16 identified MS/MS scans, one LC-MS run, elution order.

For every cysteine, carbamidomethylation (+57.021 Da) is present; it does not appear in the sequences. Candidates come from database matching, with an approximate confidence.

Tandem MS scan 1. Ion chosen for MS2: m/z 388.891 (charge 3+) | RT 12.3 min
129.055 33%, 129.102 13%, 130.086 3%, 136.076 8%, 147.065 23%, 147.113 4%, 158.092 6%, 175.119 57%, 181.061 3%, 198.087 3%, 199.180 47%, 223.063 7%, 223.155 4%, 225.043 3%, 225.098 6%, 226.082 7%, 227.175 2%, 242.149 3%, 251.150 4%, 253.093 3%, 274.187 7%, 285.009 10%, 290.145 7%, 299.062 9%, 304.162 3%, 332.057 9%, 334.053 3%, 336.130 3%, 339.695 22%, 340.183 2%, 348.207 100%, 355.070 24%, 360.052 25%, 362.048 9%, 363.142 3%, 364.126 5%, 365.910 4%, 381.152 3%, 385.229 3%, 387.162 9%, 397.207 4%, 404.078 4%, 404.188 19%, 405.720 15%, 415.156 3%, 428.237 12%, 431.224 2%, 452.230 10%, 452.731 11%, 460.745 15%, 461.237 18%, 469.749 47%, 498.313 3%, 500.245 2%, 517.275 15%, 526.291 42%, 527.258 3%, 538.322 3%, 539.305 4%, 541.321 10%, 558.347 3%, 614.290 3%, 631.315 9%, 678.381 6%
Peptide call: LLQDHINRR
Match confidence: 99%
Close rivals: none found
Elemental formula: C49H85N19O14; Protein: Protein translocation protein SEC63 (SEC63, P14906); Species: Saccharomyces cerevisiae; Order taken from the database: I6-R8
Annotated peaks: 158.092: y1-NH3+, 175.119: y1+, 199.180: a2+, 223.155: internal HI-CO, 225.098: internal DH-CO, 227.175: b2+, 242.149: internal LQ, 251.150: internal HI, 253.093: internal DH, 304.162: b5++, 339.695: y5-NH3++, 348.207: y5++, 381.152: internal QDH, 397.207: y6-NH3++, 405.720: y6++, 428.237: y3-NH3+, 460.745: y7-H2O++, 461.237: y7-NH3++, 469.749: y7++, 526.291: y8++, 541.321: y4-NH3+, 558.347: y4+, 678.381: y5-NH3+

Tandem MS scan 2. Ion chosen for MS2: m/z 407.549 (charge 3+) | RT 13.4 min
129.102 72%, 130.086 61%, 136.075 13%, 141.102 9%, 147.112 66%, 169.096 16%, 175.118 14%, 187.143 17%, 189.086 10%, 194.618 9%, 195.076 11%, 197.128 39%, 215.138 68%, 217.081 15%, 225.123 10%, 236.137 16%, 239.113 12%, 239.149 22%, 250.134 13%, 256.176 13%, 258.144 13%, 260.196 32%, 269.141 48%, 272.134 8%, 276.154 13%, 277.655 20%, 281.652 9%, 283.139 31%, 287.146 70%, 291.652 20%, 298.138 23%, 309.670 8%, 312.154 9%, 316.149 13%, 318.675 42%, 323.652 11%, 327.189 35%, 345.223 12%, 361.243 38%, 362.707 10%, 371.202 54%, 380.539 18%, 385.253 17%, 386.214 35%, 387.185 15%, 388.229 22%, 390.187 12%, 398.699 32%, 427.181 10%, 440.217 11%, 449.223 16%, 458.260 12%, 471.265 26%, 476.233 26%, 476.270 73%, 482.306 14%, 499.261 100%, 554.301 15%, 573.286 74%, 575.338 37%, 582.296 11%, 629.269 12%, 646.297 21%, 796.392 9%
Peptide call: VRDQM[Oxidation]VDTLK
Match confidence: 99%
Close rivals: none found
Elemental formula: C50H89N15O18S; Protein: 1-acyl-sn-glycerol-3-phosphate acyltransferase (SLC1, P33333); Species: Saccharomyces cerevisiae; Order taken from the database: V1-R2
Annotated peaks: 129.102: y1-H2O+, 130.086: y1-NH3+, 147.112: y1+, 239.149: b2-NH3+, 250.134: b4++, 256.176: b2+, 260.196: y2+, 298.138: internal VDT-H2O, 316.149: internal VDT, 323.652: b5++, 361.243: y3+, 371.202: b3+, 386.214: parent-CH4SO+++, 458.260: y4-H2O+, 471.265: a4+, 476.270: y4+, 499.261: b4+, 575.338: y5+, 582.296: b5-CH4SO+, 629.269: b5-NH3+, 646.297: b5+, 796.392: b7-CH4SO+

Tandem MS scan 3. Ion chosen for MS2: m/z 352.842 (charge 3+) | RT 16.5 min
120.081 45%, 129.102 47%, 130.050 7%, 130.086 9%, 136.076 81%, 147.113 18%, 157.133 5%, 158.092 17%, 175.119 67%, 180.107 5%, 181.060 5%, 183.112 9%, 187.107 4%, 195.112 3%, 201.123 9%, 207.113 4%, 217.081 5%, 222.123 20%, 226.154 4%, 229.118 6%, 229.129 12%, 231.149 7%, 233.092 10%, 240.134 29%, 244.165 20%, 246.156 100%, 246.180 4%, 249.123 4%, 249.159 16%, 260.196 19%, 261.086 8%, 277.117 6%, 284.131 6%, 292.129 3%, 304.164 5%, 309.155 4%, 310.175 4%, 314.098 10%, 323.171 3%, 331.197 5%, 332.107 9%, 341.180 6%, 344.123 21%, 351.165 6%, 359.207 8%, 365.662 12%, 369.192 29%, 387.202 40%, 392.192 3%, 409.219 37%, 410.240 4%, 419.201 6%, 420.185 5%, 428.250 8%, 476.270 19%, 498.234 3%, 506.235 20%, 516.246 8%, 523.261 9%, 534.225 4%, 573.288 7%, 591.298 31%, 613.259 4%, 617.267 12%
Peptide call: EKFENYAR
Match confidence: 99%
Close rivals: none found
Elemental formula: C47H69N13O15; Protein: Nucleoporin NIC96 (NIC96, P34077); Species: Saccharomyces cerevisiae; Order taken from the database: E1-E4
Annotated peaks: 120.081: imm(F), 136.076: imm(Y), 158.092: y1-NH3+, 175.119: y1+, 229.129: y2-NH3+, 240.134: b2-H2O+, 246.156: y2+, 249.123: internal FE-CO, 277.117: internal FE, 387.202: b3-H2O+, 392.192: y3-NH3+, 409.219: y3+, 506.235: y4-NH3+, 516.246: b4-H2O+, 523.261: y4+

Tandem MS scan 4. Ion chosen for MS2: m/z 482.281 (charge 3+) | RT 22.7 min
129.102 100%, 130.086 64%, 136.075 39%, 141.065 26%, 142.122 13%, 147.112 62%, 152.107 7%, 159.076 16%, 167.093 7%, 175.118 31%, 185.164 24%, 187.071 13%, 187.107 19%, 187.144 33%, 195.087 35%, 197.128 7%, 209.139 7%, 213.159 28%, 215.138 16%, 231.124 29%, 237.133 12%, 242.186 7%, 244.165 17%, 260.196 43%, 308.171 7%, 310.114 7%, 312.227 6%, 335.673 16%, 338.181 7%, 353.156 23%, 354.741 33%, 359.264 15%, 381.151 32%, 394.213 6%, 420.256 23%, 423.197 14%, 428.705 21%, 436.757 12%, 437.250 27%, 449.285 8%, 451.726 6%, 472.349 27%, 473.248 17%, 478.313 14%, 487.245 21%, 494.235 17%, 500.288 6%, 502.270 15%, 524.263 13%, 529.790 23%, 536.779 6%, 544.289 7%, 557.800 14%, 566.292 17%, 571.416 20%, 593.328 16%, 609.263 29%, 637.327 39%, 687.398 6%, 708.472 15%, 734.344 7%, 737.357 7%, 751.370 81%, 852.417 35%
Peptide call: ADGHIDKHVIVLK
Match confidence: 99%
Close rivals: none found
Elemental formula: C65H109N19O18; Protein: Sterol-4-alpha-carboxylate 3-dehydrogenase ERG26, decarboxylating (ERG26, P53199); Species: Saccharomyces cerevisiae; Order taken from the database: G3-H4
Annotated peaks: 129.102: y1-H2O+, 130.086: y1-NH3+, 147.112: y1+, 159.076: a2+, 187.071: b2+, 242.186: y2-H2O+, 260.196: y2+, 308.171: internal GHI, 310.114: internal DGH, 312.227: internal VIV, 353.156: a4+, 354.741: y6++, 359.264: y3+, 381.151: b4+, 420.256: y11+++, 423.197: internal DGHI, 428.705: b8-H2O++, 449.285: internal HVIV, 472.349: y4+, 478.313: internal KHVI, 487.245: b9++, 494.235: b5+, 571.416: y5+, 609.263: b6+, 687.398: y12++, 708.472: y6+, 737.357: b7+

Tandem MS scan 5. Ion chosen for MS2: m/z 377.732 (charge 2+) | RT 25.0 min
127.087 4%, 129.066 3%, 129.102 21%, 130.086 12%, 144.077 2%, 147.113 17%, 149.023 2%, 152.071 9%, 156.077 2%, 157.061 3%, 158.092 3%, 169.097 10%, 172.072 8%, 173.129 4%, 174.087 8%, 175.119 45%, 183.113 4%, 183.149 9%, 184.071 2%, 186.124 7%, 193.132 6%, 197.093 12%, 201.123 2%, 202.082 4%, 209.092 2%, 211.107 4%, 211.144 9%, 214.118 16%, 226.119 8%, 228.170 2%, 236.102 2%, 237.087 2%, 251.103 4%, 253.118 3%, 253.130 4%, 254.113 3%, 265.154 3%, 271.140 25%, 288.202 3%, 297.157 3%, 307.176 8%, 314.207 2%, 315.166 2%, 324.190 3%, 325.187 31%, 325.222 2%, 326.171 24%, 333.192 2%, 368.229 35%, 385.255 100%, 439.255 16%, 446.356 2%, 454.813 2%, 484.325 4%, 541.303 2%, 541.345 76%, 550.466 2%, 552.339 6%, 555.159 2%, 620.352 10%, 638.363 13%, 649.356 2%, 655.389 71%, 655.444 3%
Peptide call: VNGVPLR
Match confidence: 99%
Close rivals: none found
Elemental formula: C33H59N11O9; Order taken from the database: none
Annotated peaks: 144.077: internal NG-CO, 158.092: y1-NH3+, 172.072: internal NG, 175.119: y1+, 183.149: internal PL-CO, 186.124: a2+, 197.093: b2-NH3+, 211.144: internal PL, 214.118: b2+, 253.130: b3-H2O+, 254.113: b3-NH3+, 271.140: b3+, 288.202: y2+, 368.229: y3-NH3+, 385.255: y3+, 484.325: y4+, 541.345: y5+, 638.363: y6-NH3+, 655.389: y6+

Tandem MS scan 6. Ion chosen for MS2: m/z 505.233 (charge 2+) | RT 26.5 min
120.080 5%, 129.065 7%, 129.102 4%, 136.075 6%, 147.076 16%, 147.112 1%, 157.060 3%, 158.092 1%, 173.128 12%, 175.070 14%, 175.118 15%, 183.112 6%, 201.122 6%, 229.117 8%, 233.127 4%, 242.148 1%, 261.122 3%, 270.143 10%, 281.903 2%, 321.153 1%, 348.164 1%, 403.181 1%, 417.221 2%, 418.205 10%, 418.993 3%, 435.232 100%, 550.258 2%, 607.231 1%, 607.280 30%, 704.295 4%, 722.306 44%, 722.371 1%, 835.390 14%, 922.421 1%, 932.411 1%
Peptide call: SSLDGDPYR
Match confidence: 99%
Close rivals: none found
Elemental formula: C42H64N12O17; Protein: Nucleoporin NIC96 (NIC96, P34077); Species: Saccharomyces cerevisiae; Order taken from the database: P7-Y8
Annotated peaks: 136.075: imm(Y), 147.076: a2+, 157.060: b2-H2O+, 158.092: y1-NH3+, 173.128: internal SL-CO, 175.070: b2+, 175.118: y1+, 183.112: internal SL-H2O, 201.122: internal SL, 229.117: internal LD, 233.127: internal PY-CO, 261.122: internal PY, 270.143: b3-H2O+, 321.153: y2-NH3+, 403.181: b4+, 417.221: y3-H2O+, 435.232: y3+, 550.258: y4+, 607.280: y5+, 704.295: y6-H2O+, 722.306: y6+, 835.390: y7+, 922.421: y8+

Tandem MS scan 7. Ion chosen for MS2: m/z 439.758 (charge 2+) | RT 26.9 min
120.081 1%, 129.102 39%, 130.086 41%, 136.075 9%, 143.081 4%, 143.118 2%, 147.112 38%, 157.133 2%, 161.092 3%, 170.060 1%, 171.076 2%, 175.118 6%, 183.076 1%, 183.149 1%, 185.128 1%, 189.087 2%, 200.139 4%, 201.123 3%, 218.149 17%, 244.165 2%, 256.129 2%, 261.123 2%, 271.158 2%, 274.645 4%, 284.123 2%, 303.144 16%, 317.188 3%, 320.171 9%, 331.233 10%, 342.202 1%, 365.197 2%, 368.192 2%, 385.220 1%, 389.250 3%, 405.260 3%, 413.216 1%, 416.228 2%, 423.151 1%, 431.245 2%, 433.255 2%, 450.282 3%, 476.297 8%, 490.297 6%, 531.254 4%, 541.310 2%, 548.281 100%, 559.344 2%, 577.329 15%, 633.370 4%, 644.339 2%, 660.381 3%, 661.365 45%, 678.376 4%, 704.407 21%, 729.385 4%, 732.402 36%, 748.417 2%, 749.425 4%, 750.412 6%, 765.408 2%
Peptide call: YRIDLAK
Match confidence: 99%
Close rivals: none found
Elemental formula: C40H67N11O11; Protein: Dolichyl-diphosphooligosaccharide--protein glycosyltransferase subunit SWP1 (SWP1, Q02795); Species: Saccharomyces cerevisiae; Order taken from the database: Y1-R2
Annotated peaks: 129.102: y1-H2O+, 130.086: y1-NH3+, 136.075: imm(Y), 147.112: y1+, 157.133: internal LA-CO, 185.128: internal LA, 200.139: y2-H2O+, 201.123: y2-NH3+, 218.149: y2+, 274.645: b4++, 303.144: b2-NH3+, 320.171: b2+, 331.233: y3+, 342.202: internal IDL, 385.220: internal RID, 405.260: a3+, 416.228: b3-NH3+, 431.245: parent-NH3++, 433.255: b3+, 531.254: b4-NH3+, 548.281: b4+, 559.344: y5+, 633.370: a5+, 644.339: b5-NH3+, 661.365: b5+, 704.407: a6+, 732.402: b6+

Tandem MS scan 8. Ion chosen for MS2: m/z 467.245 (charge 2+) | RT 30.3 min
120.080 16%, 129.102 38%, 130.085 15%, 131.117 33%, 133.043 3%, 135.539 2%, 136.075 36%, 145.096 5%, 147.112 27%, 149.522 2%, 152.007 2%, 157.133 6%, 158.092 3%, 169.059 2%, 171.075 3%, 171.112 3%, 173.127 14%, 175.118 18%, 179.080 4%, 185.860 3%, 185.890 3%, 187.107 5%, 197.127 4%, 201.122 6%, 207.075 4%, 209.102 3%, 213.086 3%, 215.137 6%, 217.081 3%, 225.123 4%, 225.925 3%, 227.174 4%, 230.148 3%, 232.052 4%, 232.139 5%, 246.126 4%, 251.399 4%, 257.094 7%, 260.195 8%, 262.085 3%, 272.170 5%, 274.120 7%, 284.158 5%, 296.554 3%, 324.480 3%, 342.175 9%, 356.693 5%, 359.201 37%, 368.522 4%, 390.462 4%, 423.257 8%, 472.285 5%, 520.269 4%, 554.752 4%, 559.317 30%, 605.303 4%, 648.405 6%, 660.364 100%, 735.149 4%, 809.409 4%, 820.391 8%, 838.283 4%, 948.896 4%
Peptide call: LCTSLPSR
Match confidence: 99%
Close rivals: none found
Elemental formula: C38H68N12O13S; Protein: MICOS complex subunit MIC27 (MIC27, P50945); Species: Saccharomyces cerevisiae; Order taken from the database: P6-S7
Annotated peaks: 133.043: imm(C(cam)), 158.092: y1-NH3+, 175.118: y1+, 246.126: a2+, 274.120: b2+, 342.175: y3-NH3+, 359.201: y3+, 472.285: y4+, 559.317: y5+, 660.364: y6+, 820.391: y7+

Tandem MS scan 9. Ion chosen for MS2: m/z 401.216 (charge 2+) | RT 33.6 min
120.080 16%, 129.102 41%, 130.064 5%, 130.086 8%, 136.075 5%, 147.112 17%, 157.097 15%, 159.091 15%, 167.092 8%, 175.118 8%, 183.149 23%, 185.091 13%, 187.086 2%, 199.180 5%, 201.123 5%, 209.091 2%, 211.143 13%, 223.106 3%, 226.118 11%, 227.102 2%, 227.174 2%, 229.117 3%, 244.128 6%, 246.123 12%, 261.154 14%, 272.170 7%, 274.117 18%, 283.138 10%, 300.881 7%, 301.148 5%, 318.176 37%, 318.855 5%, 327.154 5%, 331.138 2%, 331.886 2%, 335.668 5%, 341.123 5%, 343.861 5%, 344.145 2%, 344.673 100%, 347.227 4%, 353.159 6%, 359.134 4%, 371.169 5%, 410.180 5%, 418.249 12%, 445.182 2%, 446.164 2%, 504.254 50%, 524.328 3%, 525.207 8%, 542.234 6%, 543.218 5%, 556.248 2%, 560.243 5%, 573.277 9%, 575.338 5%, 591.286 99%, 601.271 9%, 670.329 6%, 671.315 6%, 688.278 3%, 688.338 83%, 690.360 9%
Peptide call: LPSWGNK
Match confidence: 99%
Close rivals: none found
Elemental formula: C37H56N10O10; Protein: Nucleoporin NIC96 (NIC96, P34077); Species: Saccharomyces cerevisiae; Order taken from the database: none
Annotated peaks: 129.102: y1-H2O+, 130.086: y1-NH3+, 147.112: y1+, 157.097: internal PS-CO, 159.091: imm(W), 183.149: a2+, 185.091: internal PS, 211.143: b2+, 244.128: y2-NH3+, 246.123: internal SW-CO, 261.154: y2+, 274.117: internal SW, 301.148: y3-NH3+, 318.176: y3+, 331.138: internal SWG, 335.668: y6-H2O++, 344.673: y6++, 353.159: internal PSW-H2O, 371.169: internal PSW, 445.182: internal SWGN, 504.254: y4+, 542.234: internal PSWGN, 573.277: y5-H2O+, 591.286: y5+, 670.329: y6-H2O+, 671.315: y6-NH3+, 688.338: y6+

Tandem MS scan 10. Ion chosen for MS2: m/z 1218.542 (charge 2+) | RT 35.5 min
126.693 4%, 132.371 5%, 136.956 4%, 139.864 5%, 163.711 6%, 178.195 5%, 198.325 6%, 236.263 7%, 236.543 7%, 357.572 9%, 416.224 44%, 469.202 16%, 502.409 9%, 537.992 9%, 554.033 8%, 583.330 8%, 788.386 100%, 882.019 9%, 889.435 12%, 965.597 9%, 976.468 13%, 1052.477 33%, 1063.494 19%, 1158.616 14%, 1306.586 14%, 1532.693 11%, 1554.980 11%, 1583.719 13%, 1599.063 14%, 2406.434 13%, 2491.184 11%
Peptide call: SASSPANADTDIQDSSTPSTSPSGR
Match confidence: 90%
Close rivals: none found
Elemental formula: C95H154N30O45; Protein: Uncharacterized protein YEL043W (YEL043W, P32618); Species: Saccharomyces cerevisiae; Order taken from the database: S1-S4, P5-I12, Q13-D14, P18-S21, P22-R25
Annotated peaks: 416.224: y4+, 469.202: internal PANAD, 788.386: y8+, 889.435: y9+, 976.468: y10+, 1052.477: y21++, 1063.494: y11+, 1306.586: y13+

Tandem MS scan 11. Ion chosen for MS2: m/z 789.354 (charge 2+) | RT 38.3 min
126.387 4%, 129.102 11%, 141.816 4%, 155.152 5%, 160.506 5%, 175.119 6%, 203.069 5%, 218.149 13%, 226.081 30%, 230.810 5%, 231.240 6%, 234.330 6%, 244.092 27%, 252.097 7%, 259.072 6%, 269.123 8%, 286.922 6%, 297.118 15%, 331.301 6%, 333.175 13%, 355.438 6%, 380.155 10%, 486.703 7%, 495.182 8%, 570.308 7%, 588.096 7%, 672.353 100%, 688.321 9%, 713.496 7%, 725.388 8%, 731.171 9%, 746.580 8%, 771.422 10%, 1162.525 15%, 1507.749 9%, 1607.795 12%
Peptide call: ENATDEM[Oxidation]VPIEDAK
Match confidence: 90%
Close rivals: none found
Elemental formula: C64H104N16O28S; Protein: GTP-binding protein RHO2 (RHO2, P06781); Species: Saccharomyces cerevisiae; Order taken from the database: E1-N2, A3-T4, D5-M7, P9-E11, A13-K14
Annotated peaks: 129.102: y1-H2O+, 218.149: y2+, 226.081: b2-H2O+, 244.092: b2+, 297.118: b3-H2O+, 333.175: y3+, 672.353: y6+, 771.422: y7+, 1162.525: y10+

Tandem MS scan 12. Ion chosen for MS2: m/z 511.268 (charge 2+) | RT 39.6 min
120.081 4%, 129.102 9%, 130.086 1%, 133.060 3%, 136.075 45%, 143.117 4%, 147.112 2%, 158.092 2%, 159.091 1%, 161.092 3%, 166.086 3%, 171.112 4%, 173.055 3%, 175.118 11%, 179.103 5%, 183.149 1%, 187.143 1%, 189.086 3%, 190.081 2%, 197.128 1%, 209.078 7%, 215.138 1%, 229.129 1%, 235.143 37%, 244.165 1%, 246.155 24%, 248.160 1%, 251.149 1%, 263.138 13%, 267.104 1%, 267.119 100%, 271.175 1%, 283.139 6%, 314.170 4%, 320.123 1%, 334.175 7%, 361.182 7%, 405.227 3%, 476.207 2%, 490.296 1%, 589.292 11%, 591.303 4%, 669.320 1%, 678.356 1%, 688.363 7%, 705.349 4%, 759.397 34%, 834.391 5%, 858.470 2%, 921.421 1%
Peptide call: YVAVIDDAR
Match confidence: 99%
Close rivals: none found
Elemental formula: C45H72N12O15; Protein: Syntaxin UFE1 (UFE1, P41834); Species: Saccharomyces cerevisiae; Order taken from the database: none
Annotated peaks: 136.075: imm(Y), 143.117: internal VA-CO, 158.092: y1-NH3+, 171.112: internal VA, 175.118: y1+, 229.129: y2-NH3+, 235.143: a2+, 246.155: y2+, 263.138: b2+, 334.175: b3+, 361.182: y3+, 476.207: y4+, 589.292: y5+, 688.363: y6+, 759.397: y7+, 858.470: y8+

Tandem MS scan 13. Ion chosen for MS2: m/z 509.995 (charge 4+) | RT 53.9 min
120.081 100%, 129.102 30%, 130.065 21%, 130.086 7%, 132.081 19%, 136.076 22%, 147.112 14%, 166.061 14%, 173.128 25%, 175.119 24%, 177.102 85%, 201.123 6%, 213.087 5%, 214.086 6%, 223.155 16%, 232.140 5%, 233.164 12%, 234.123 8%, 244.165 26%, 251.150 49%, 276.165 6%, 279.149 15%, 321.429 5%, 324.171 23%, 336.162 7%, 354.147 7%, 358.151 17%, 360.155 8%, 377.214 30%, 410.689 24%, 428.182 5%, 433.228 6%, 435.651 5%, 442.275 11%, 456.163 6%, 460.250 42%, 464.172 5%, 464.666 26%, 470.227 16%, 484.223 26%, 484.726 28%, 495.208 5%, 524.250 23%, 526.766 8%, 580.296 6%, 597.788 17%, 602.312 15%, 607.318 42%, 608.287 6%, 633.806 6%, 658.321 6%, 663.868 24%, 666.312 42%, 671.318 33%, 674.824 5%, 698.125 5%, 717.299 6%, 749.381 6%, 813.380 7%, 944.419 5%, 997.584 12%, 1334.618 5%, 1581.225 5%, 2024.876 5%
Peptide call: LHYGHPDFINATFM[Oxidation]TTR
Match confidence: 99%
Close rivals: none found
Elemental formula: C92H133N25O26S; Order taken from the database: L1-H2, Y3-H5, P6-D7, I9-N10, A11-T12
Annotated peaks: 120.081: imm(F), 136.076: imm(Y), 175.119: y1+, 223.155: a2+, 251.150: b2+, 276.165: y2+, 336.162: y5++, 358.151: internal HYG, 360.155: internal PDF, 377.214: y3+, 410.689: b7++, 460.250: y4-CH4SO+, 484.223: b8++, 484.726: b8++ M+1, 495.208: internal HYGH, 524.250: y4+, 526.766: y9-H2O++, 580.296: a5+, 597.788: b10++, 607.318: y5-CH4SO+, 608.287: b5+, 658.321: internal PDFINA, 671.318: y5+, 674.824: b12-H2O++

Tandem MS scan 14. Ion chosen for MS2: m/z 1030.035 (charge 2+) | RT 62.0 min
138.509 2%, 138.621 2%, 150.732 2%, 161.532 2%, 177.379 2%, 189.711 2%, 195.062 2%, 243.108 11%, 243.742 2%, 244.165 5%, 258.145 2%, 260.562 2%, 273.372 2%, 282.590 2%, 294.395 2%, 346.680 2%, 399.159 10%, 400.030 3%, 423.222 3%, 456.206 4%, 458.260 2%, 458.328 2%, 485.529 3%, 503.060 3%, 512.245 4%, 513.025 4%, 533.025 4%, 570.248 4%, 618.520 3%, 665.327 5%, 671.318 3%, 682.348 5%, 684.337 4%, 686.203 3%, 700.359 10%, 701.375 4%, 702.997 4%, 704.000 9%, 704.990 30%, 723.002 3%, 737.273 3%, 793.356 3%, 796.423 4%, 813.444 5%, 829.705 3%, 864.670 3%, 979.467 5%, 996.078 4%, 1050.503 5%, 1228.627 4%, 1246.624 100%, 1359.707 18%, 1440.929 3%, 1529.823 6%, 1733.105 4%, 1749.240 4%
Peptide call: NQSSLGLIPVASATSNTSSPK
Match confidence: 90%
Close rivals: none found
Elemental formula: C86H147N25O33; Protein: Vacuolar membrane protein YNL058C (YNL058C, P53947); Species: Saccharomyces cerevisiae; Order taken from the database: N1-Q2, S3-L5, G6-L7, P9-V10, S12-S19, P20-K21
Annotated peaks: 243.108: b2+, 244.165: y2+, 258.145: internal SLG, 399.159: b4-H2O+, 512.245: b5-H2O+, 570.248: b6-NH3+, 682.348: b7-H2O+, 700.359: b7+, 796.423: b8-NH3+, 813.444: b8+, 979.467: y10+, 1050.503: y11+, 1246.624: y13+, 1359.707: y14+, 1529.823: y16+

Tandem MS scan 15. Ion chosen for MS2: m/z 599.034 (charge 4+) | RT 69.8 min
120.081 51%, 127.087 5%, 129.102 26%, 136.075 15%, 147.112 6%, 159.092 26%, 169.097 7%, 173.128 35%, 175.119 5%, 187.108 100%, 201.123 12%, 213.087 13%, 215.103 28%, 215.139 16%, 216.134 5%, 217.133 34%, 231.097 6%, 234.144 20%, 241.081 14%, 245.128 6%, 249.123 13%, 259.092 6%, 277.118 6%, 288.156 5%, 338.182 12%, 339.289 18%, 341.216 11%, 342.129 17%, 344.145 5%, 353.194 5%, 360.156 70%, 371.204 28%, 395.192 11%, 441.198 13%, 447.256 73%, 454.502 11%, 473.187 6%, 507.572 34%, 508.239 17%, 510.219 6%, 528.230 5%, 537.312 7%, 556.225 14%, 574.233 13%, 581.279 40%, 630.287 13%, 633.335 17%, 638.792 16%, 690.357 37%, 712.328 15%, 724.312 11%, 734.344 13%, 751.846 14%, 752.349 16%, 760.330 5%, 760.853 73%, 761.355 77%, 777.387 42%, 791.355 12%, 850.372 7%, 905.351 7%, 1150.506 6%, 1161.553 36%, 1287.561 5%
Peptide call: DVEETVSIPFDPSKDTFDHSK
Match confidence: 99%
Close rivals: none found
Elemental formula: C105H157N25O39; Protein: Endoplasmic reticulum transmembrane helix translocase (SPF1, P39986); Species: Saccharomyces cerevisiae; Order taken from the database: D1-V2, V6-S7, P12-D15, T16-D18
Annotated peaks: 120.081: imm(F), 129.102: y1-H2O+, 147.112: y1+, 173.128: internal TV-CO, 187.108: a2+, 201.123: internal TV, 213.087: internal DP, 215.103: b2+, 216.134: y2-H2O+, 217.133: internal PF-CO, 231.097: internal ET, 234.144: y2+, 241.081: internal EE-H2O, 245.128: internal PF, 249.123: internal TF, 259.092: internal EE, 288.156: internal TVS, 344.145: b3+, 353.194: y3-H2O+, 360.156: internal PFD, 371.204: y3+, 473.187: b4+, 507.572: y13+++, 556.225: b5-H2O+, 574.233: b5+, 581.279: y10++, 638.792: y11++, 712.328: y12++, 734.344: y6+, 751.846: y13-H2O++, 752.349: y13-H2O++ M+1, 760.330: b7+, 760.853: y13++, 761.355: y13++ M+1, 1161.553: y10+

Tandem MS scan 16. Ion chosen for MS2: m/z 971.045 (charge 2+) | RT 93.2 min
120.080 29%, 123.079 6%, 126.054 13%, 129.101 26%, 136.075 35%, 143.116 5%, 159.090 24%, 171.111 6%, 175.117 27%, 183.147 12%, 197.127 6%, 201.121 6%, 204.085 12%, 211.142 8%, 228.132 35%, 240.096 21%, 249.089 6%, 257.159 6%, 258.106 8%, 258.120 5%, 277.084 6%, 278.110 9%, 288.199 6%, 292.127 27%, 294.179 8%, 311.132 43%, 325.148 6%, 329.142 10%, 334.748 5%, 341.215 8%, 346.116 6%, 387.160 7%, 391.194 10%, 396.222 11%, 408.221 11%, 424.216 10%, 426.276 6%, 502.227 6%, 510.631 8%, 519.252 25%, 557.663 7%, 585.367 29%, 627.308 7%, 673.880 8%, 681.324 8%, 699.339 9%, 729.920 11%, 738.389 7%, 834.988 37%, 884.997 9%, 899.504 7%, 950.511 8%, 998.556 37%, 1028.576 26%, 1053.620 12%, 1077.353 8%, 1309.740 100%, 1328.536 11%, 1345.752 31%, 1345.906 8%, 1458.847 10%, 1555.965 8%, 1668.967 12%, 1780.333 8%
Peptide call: INYQIPTLPDLTGNLIR
Match confidence: 90%
Close rivals: none found
Elemental formula: C88H145N23O26; Protein: Uncharacterized protein YMR209C (YMR209C, Q03648); Species: Saccharomyces cerevisiae; Order taken from the database: I1-N2, P6-L8, P9-L15
Annotated peaks: 136.075: imm(Y), 175.117: y1+, 228.132: b2+, 288.199: y2+, 341.215: internal NLI, 391.194: b3+, 502.227: b4-NH3+, 519.252: b4+, 998.556: y9+, 1309.740: y12+

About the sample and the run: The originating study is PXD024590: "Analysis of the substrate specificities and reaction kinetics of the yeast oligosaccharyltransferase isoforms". The origin of the sample is Saccharomyces cerevisiae. The study compares the two isoforms of the yeast oligosaccharyltransferase complex, containing either Ost3p or Ost6p, purified from engineered strains that express only one isoform. Mass spectrometry of the purified complexes measured glycosylation site occupancy (after EndoH treatment) and site-specific glycan profiles on the complex glycoproteins Stt3p, Wbp1p and Ost1p. Kinetic assays with synthetic peptides and lipid-linked oligosaccharides were done separately by UPLC. Conditions of this sample: strain: BY4742 derivative; material: purified oligosaccharyltransferase complex; genotype: OST3 complex only (ost6 deletion, OST3 overexpression, OST4-1D4 tag); extract: tryptic peptides, EndoH deglycosylated. Protease: trypsin. Mass spectrometer: Q Exactive. Fragmentation method: HCD.